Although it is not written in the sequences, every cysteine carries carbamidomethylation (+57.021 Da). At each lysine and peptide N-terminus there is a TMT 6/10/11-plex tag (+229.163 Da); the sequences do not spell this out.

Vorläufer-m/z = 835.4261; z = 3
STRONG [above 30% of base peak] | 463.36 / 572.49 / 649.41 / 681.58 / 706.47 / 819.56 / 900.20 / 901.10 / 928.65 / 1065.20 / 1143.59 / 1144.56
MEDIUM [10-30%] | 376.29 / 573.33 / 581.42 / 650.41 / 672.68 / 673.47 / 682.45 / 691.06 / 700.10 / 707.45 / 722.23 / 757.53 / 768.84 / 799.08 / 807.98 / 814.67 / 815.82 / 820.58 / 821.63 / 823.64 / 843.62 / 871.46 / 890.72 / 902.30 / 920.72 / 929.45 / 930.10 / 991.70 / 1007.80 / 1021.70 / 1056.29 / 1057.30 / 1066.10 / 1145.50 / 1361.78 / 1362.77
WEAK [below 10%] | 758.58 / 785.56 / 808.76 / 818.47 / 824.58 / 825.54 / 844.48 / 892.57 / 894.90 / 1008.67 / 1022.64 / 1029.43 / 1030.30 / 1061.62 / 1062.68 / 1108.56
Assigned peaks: 376.29 y1; 463.36 y2; 649.41 y3; 706.47 y4; 819.56 y5; 890.72 y6; 991.70 y7; 1361.78 y11; 681.58 y11(2+); 581.42 b3; 1143.59 b7; 572.49 b7(2+); 700.10 b10(2+); 757.53 b11(2+); 807.98 b12(2+); 843.62 b13(2+); 900.20 b14(2+); 928.65 b15(2+); 1021.70 b16(2+); 1065.20 b17(2+); 691.06 b10-H2O(2+); 799.08 b12-H2O(2+); 1056.29 b17-H2O(2+); 650.41 y3 isotope; 707.45 y4 isotope; 820.58 y5 isotope; 1144.56 b7 isotope; 1362.77 y11 isotope
Leading candidate: TLHCTWDPGTDTALGWSK
Est. probability: 0.99
Elemental formula: C106[13C]8H172N26[15N]2O33S
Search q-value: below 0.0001
Species: Homo sapiens
Residues whose order the peaks leave open: T1-H3, C4-D7, P8-T10

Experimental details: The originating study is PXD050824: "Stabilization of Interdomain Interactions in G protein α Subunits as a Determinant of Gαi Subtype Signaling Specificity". The sample was prepared from Homo sapiens. Protease for the digest: trypsin. How were the spectra acquired? On Orbitrap Fusion, using CID. Fragments were measured at unit resolution, so match them within 0.5 m/z.